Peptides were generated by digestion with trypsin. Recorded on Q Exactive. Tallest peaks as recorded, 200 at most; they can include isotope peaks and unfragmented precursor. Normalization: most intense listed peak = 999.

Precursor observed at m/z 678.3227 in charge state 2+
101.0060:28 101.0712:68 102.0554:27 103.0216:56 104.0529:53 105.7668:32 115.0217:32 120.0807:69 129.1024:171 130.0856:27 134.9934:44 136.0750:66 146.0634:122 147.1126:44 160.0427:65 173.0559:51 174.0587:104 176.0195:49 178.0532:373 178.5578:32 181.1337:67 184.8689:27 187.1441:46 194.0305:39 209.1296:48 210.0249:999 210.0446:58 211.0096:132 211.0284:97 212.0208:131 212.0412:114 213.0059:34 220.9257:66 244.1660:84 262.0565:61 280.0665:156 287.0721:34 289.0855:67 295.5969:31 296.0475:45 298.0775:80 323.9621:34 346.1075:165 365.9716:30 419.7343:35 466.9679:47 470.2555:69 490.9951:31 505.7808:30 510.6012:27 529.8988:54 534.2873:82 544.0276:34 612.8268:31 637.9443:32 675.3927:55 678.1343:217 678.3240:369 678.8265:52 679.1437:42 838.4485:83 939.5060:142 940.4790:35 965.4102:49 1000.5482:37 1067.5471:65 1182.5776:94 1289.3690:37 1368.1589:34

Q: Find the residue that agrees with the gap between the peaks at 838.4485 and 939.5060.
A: gap=101.0575; residue=threonine (T); residue mass=101.0477

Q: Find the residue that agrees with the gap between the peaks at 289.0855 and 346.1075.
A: The spacing comes out at 57.0220. That corresponds to glycine (G), residue mass 57.0215.

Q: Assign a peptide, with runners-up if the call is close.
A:
1. [+42.0106]-MDGATYQRFPK | 0.99

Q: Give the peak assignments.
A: 678.3240 parent(2+), 129.1024 y1-18, 346.1075 b3, 939.5060 y7, 146.0634 a1, 174.0587 b1, 1182.5776 y10, 244.1660 y2, 838.4485 y6, 534.2873 y9(2+), 470.2555 y7(2+), 120.0807 immonium F, 101.0712 immonium Q, 289.0855 b2, 136.0750 immonium Y, 675.3927 y5, 104.0529 immonium M, 678.8265 parent(2+) M+1, 965.4102 b8, 147.1126 y1, 419.7343 y6(2+), 505.7808 y8(2+), 130.0856 y1-17

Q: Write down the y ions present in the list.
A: y1, y2, y5, y6, y7, y8, y9 and y10.

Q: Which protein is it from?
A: DNA-directed RNA polymerases II, IV and V subunit 3 (NRPB3, Q39211), residues 1 to 11; it is shared, with other genes numbering 1.

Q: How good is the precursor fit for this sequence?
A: theoretical_mz=678.3243; error=-2.3 ppm.